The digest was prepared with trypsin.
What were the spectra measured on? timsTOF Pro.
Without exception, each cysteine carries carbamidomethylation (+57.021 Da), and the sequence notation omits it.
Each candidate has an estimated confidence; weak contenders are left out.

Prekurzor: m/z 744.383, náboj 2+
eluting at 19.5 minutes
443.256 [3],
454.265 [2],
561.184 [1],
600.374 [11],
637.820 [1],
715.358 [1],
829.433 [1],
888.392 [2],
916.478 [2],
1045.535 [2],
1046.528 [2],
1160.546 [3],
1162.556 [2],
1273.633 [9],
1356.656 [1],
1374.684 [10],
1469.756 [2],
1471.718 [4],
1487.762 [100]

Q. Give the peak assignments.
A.
- y5, 600.374
- y8 +SND, 916.478
- y9 +E, 1045.535
- y10 +D, 1160.546
- y11 +I, 1273.633
- y12 +T, 1374.684
- b4, 443.256
- b8, 888.392
- y12-H2O, 1356.656
- parent, 1487.762
- PEKV internal, 454.265

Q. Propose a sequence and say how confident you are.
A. ITIDESNDPEKVK, almost certain